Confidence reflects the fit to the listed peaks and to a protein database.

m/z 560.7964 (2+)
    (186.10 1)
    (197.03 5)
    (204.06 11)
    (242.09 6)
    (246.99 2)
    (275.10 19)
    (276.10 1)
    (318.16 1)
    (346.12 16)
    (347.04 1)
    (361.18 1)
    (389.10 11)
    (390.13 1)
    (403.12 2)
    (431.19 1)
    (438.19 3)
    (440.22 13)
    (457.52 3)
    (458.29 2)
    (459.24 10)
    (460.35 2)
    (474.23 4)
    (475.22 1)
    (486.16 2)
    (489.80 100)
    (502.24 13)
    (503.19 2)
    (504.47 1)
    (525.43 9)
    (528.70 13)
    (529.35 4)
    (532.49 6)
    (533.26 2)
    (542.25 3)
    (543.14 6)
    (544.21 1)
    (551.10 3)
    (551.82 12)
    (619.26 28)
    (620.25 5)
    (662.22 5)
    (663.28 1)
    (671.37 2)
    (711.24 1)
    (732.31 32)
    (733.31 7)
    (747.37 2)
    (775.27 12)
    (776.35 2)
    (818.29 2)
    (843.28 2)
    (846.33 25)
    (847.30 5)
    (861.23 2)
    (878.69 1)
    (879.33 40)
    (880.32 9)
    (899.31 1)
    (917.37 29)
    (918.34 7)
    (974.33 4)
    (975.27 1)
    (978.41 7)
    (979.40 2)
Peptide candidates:
  AAVM[Oxidation]LC[Carbamidomethyl]LAAGK | 99%
PTMs: oxidation on M4 and carbamidomethylation on C6
Theoretical neutral mass: 1119.5780 Da
Intensity explained: 85%
Residues the ladder does not order: none
Ion assignments: 204.06 y2, 275.10 y3, 346.12 y4, 459.24 y5, 619.26 y6, 732.31 y7, 879.33 y8, 440.22 y8++, 978.41 y9, 489.80 y9++, 525.43 y10++, 242.09 b3, 389.10 b4, 502.24 b5, 662.22 b6, 775.27 b7, 846.33 b8, 917.37 b9, 974.33 b10, 474.23 a5, 747.37 a7, 551.82 parent-H2O++, 390.13 b4 isotope, 460.35 y5 isotope, 503.19 b5 isotope, 620.25 y6 isotope, 663.28 b6 isotope, 733.31 y7 isotope, 776.35 b7 isotope, 847.30 b8 isotope, 880.32 y8 isotope, 918.34 b9 isotope, 975.27 b10 isotope, 979.40 y9 isotope

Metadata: Recorded for this sample: run type: standard; material: synthetic tryptic peptide pool. For these measurements the instrument was Orbitrap Fusion ETD and fragmentation was done by CID. Fragment m/z values are accurate only to about 0.5. Material: synthetic peptides.